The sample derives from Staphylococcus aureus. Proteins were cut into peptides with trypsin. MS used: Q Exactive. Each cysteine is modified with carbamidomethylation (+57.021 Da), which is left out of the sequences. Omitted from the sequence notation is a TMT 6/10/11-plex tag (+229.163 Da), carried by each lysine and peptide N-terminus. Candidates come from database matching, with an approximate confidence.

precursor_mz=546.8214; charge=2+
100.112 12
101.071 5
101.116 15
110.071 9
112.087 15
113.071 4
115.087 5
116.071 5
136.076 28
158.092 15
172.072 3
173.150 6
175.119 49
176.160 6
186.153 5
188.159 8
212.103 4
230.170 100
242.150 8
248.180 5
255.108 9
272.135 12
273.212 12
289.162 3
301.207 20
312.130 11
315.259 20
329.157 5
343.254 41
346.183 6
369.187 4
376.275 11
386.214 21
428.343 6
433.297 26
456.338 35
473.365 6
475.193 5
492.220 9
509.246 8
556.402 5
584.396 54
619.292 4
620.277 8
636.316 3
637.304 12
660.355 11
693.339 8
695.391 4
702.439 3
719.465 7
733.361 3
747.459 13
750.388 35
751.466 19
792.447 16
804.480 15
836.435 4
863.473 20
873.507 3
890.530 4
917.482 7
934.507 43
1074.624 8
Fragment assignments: 175.119 (y1 +R), 289.162 (y2 +N), 346.183 (y3 +G), 509.246 (y4 +Y), 637.304 (y5 +Q), 750.388 (y6 +I), 343.254 (b1 +L), 456.338 (b2 +I), 584.396 (b3 +Q), 747.459 (b4 +Y), 804.480 (b5 +G), 158.092 (y1-NH3), 272.135 (y2-NH3), 329.157 (y3-NH3), 492.220 (y4-NH3), 620.277 (y5-NH3), 733.361 (y6-NH3), 315.259 (a1), 428.343 (a2), 556.402 (a3), 719.465 (a4), 172.072 (GN internal), 242.150 (IQ internal), 101.071 (imm. Q), 112.087 (imm. R-NH3), 136.076 (imm. Y), 230.170 (whole tag)
ID: LIQYGNR
Assignment confidence: confident, 99%
Modifications: only the fixed ones | Chemical formula: C46[13C]4H82N13[15N]O13 | Intensity explained: 59% | Backbone bonds with an ion: 6 of 6 | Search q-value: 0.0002 | From protein: Septation ring formation regulator EzrA (ezrA, P64002) | Location: 505-511 | Measured neutral mass: 1091.628 Da